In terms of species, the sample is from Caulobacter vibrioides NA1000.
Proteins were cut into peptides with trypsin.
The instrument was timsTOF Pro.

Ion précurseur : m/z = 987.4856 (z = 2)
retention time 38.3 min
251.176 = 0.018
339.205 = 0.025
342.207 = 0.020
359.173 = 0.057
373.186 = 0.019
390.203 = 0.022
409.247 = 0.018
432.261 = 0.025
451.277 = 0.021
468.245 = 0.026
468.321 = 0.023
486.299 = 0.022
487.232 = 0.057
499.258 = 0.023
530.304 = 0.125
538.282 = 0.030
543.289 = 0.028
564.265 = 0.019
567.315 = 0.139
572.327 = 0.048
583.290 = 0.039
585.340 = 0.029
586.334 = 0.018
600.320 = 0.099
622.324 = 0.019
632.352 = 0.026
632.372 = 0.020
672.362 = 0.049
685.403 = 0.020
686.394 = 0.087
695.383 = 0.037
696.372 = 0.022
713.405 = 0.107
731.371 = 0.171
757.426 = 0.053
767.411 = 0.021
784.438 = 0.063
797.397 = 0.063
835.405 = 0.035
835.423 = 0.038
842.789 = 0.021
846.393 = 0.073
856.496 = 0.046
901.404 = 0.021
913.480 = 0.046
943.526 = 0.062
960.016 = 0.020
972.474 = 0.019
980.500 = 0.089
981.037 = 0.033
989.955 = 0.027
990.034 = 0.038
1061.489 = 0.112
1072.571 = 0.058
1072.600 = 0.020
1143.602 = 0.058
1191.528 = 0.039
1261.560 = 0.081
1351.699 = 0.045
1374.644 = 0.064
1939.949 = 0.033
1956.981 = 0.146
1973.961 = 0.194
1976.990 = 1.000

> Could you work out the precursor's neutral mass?
With 1.00728 as the proton mass, (m/z − 1.00728) × 2 = 1972.957 Da.

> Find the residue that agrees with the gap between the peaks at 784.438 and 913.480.
The difference is 129.042, which corresponds to glutamate (E), residue mass 129.043.

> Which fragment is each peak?
432.261,y_4
731.371,y_7
846.393,y_8
1061.489,y_10
1261.560,y_12
1374.644,y_13
359.173,b_3
487.232,b_4
600.320,b_5
713.405,b_6
784.438,b_7
913.480,b_8
583.290,b_5-NH3
695.383,b_6-H2O
696.372,b_6-NH3
767.411,b_7-NH3
685.403,a_6
1973.961,precursor
468.321,internal LQLL

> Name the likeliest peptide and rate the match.
MNLQLLAESQDPSDAVSR 99%

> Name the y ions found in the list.
y4, y7, y8, y10, y12 and y13.

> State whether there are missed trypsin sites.
None were missed.

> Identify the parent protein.
Hydrolase, nudix family (CCNA_02407, A0A0H3CAK3), residues 201 to 218.

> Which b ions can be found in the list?
b3, b4, b5, b6, b7 and b8.